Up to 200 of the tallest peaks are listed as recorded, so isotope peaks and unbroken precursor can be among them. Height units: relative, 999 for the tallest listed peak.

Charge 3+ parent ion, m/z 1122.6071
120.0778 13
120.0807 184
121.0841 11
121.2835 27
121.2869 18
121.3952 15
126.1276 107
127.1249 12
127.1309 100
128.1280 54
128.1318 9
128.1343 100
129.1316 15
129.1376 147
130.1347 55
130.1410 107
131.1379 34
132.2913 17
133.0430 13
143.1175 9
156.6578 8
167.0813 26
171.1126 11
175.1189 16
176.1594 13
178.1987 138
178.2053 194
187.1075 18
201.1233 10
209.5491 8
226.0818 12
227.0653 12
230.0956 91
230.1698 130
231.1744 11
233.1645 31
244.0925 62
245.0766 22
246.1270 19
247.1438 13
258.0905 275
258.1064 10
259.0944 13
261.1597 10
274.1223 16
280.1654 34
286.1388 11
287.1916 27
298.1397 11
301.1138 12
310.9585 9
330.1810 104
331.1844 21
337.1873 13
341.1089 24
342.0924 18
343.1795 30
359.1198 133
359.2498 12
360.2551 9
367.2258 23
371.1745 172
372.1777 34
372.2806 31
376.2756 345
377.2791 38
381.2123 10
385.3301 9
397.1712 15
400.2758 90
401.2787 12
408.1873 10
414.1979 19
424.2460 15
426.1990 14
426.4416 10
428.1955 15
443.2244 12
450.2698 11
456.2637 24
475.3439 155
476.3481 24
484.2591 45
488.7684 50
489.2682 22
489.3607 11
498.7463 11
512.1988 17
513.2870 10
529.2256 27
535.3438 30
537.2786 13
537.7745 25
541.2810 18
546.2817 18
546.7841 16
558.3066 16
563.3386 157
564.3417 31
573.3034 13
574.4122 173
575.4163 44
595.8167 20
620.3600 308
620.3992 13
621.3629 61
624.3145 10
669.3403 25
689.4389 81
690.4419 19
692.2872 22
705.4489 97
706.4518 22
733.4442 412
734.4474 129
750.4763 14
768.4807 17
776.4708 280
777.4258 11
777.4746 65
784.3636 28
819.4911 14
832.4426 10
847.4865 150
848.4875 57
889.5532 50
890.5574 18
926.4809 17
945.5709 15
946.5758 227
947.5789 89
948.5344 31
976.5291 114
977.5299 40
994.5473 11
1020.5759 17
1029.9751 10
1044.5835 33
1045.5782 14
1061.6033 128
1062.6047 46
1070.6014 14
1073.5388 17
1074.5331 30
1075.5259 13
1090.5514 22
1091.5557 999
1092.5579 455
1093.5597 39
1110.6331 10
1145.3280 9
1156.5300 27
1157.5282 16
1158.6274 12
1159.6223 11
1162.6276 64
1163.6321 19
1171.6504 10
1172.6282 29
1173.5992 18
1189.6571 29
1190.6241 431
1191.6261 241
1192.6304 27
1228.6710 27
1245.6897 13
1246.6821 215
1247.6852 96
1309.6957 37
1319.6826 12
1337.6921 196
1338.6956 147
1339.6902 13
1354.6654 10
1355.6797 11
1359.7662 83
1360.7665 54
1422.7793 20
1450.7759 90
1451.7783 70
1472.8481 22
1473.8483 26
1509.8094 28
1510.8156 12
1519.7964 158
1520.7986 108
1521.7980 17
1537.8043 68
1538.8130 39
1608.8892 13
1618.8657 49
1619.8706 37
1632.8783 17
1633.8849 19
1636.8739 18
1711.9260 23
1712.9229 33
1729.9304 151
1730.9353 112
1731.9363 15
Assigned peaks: y1 +K[+229.1629] 376.2756; y2 +V 475.3439; y3 +V 574.4122; y4 +D 689.4389; y5 +S 776.4708; y6 +I 889.5532; y7 +G 946.5758; y8 +N[+0.9840] 1061.6033; y9 +Q 1189.6571; y10 +G 1246.6821; y11 +L 1359.7662; y12 +I 1472.8481; y13 +C[+57.0215] 1632.8783; y14 +P 1729.9304; b1 +[+229.1629]-G 287.1916; b2 +L 400.2758; b3 +Y 563.3386; b4 +G 620.3600; b5 +I 733.4442; b6 +N 847.4865; b7 +E 976.5291; b8 +D 1091.5557; b9 +V 1190.6241; b10 +F 1337.6921; b11 +L 1450.7759; b12 +S 1537.8043; b13 +V 1636.8739; y1-NH3 359.2498; y8-NH3 1044.5835; y9-H2O 1171.6504; y10-H2O 1228.6710; y14-H2O 1711.9260; b8-H2O 1073.5388; b8-NH3 1074.5331; b9-NH3 1173.5992; b10-H2O 1319.6826; b12-H2O 1519.7964; b13-H2O 1618.8657; a2 372.2806; a3 535.3438; a5 705.4489; a6 819.4911; a7 948.5344; a9 1162.6276; a10 1309.6957; a11 1422.7793; a12 1509.8094; a13 1608.8892; int(GI-CO) 143.1175; int(GI) 171.1126; int(SV) 187.1075; int(LS) 201.1233; int(NE-H2O) 226.0818; int(ED-H2O) 227.0653; int(PC[+57.0215]-CO) 230.0956; int(FL-CO) 233.1645; int(NE) 244.0925; int(ED) 245.0766; int(C[+57.0215]I-CO) 246.1270; int(VF) 247.1438; int(PC[+57.0215]) 258.0905; int(FL) 261.1597; int(C[+57.0215]I) 274.1223; int(N[+0.9840]GI) 286.1388; int(GQN[+0.9840]) 301.1138; int(NED-H2O) 341.1089; int(NED) 359.1198; int(PC[+57.0215]I) 371.1745; int(GINE) 414.1979; int(PC[+57.0215]IL) 484.2591; int(PC[+57.0215]ILG) 541.2810; int(PC[+57.0215]ILGQ) 669.3403; Imm-F 120.0807; Imm-C(cam) 133.0430; intact tag 230.1698; reporter ion 126.1276; reporter ion 127.1249; reporter ion 127.1309; reporter ion 128.1280; reporter ion 128.1318; reporter ion 128.1343; reporter ion 129.1316; reporter ion 129.1376; reporter ion 130.1347; reporter ion 130.1410; reporter ion 131.1379; Imm-F isotope 121.0841; intact tag isotope 231.1744; int(PC[+57.0215]) isotope 259.0944; int(PC[+57.0215]I) isotope 372.1777; y1 isotope 377.2791; b2 isotope 401.2787; y2 isotope 476.3481; b3 isotope 564.3417; y3 isotope 575.4163; b4 isotope 621.3629; y4 isotope 690.4419; a5 isotope 706.4518; b5 isotope 734.4474; y5 isotope 777.4746; b6 isotope 848.4875; y6 isotope 890.5574; y7 isotope 947.5789; b7 isotope 977.5299; y8-NH3 isotope 1045.5782; y8 isotope 1062.6047; b8 isotope 1092.5579; b8 2nd isotope 1093.5597; a9 isotope 1163.6321; b9 isotope 1191.6261; b9 2nd isotope 1192.6304; y10 isotope 1247.6852; b10 isotope 1338.6956; b10 2nd isotope 1339.6902; y11 isotope 1360.7665; b11 isotope 1451.7783; y12 isotope 1473.8483; a12 isotope 1510.8156; b12-H2O isotope 1520.7986; b12-H2O 2nd isotope 1521.7980; b12 isotope 1538.8130; b13-H2O isotope 1619.8706; y13 isotope 1633.8849; y14-H2O isotope 1712.9229; y14 isotope 1730.9353; y14 2nd isotope 1731.9363
Plausible peptides:
1) [+229.1629]-GLYGINEDVFLSVPC[+57.0215]ILGQN[+0.9840]GISDVVK[+229.1629], very high, 99%
PTMs: a TMT 6/10/11-plex tag on the N-terminus, carbamidomethylation on C15, deamidation on N20 and a TMT 6/10/11-plex tag on K27
Monoisotopic mass: 3364.7994 Da
Precursor error: +0.0 ppm
Share of listed intensity explained: 87%
Cleavages seen: 26 of 26
Protein's organism: Mus musculus
Precursor neutral mass: 3364.799 Da

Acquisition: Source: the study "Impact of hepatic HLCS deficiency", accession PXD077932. The sample analysed here came from Mus musculus. Protein digestion was performed with trypsin. Note that the data were acquired on Orbitrap Fusion Lumos with HCD fragmentation.